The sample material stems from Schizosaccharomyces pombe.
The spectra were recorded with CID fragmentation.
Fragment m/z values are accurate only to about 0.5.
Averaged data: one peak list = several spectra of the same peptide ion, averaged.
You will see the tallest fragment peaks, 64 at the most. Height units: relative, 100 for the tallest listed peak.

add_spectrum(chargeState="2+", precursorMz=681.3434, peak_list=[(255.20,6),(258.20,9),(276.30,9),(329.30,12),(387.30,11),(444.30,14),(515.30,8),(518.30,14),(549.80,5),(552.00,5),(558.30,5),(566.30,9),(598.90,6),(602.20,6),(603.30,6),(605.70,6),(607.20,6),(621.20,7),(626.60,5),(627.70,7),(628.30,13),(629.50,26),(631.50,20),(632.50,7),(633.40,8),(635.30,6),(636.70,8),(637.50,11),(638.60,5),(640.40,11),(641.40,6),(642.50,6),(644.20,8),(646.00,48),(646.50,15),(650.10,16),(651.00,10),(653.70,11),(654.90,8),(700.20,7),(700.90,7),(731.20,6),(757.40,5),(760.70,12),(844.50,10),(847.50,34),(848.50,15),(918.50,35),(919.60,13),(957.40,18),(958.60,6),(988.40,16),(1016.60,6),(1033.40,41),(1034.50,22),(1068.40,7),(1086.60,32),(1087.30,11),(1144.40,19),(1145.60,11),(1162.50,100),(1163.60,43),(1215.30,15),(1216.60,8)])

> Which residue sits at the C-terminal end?
Lysine, i.e. K.

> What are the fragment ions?
276.30 is y2 +EK; 518.30 is y4 +LE; 631.50 is y5 +L; 847.50 is y7 +SE; 918.50 is y8 +A; 1033.40 is y9 +D; 1162.50 is y10 +E; 646.00 is y11(2+) +K; 329.30 is b3 +AKE; 444.30 is b4 +D; 515.30 is b5 +A; 602.20 is b6 +S; 731.20 is b7 +E; 844.50 is b8 +L; 957.40 is b9 +L; 1086.60 is b10 +E; 258.20 is y2-H2O; 387.30 is y3-H2O; 1016.60 is y9-NH3; 632.50 is y5 isotope; 848.50 is y7 isotope; 919.60 is y8 isotope; 958.60 is b9 isotope; 1034.50 is y9 isotope; 1163.60 is y10 isotope

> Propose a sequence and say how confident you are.
AKEDASELLEEK [secure, 99%]

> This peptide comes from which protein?
Serine--tRNA ligase, cytoplasmic (SPAC29A4.15, O14018), residues 69 to 80.